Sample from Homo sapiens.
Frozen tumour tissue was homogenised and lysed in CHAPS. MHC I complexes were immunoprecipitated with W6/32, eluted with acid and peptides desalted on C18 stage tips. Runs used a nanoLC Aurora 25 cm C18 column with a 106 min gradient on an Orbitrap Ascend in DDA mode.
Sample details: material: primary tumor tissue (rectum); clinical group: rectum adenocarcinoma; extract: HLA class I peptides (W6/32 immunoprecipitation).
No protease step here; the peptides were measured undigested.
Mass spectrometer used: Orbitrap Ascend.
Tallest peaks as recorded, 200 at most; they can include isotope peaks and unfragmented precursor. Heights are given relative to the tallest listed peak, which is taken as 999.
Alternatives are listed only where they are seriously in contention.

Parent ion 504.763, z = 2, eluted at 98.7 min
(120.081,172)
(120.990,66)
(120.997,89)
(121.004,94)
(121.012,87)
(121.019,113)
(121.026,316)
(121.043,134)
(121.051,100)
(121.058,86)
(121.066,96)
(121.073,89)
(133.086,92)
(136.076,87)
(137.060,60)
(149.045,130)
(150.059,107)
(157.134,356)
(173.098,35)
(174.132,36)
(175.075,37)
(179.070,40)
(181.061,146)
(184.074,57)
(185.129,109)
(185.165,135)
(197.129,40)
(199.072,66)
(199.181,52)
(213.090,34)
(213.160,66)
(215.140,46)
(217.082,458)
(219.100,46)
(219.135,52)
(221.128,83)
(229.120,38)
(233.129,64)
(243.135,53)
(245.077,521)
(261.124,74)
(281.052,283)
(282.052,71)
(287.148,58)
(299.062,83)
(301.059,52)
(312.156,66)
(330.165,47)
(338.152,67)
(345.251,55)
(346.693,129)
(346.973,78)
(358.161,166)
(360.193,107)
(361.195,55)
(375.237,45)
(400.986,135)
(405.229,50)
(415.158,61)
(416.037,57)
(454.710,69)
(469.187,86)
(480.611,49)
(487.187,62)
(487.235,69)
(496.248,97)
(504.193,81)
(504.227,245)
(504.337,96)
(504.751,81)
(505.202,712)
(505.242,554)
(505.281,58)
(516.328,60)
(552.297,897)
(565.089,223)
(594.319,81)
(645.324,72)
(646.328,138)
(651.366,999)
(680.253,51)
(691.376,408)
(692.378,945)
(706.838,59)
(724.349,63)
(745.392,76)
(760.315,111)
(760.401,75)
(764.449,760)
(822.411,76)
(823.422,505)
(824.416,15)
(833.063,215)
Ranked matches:
1. DELVFRMV (near certain)
Mods: none | Formula: C45H73N11O13S | Calculated monoisotopic mass: 1007.5110 Da | Intensity explained: 30% | Backbone bonds with an ion: 5 of 7 | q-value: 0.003 | From protein: Histone deacetylase 11 (HDAC11, Q96DB2) | Neutral mass: 1007.511 Da
Explained peaks:
immonium F	120.081
a2+	217.082
b2+	245.077
a3+	330.165
b3+	358.161
y3+	405.229
precursor-NH3++	496.248
int(LVFR)	516.328
y4+	552.297
y5+	651.366
b6+	760.401
y6+	764.449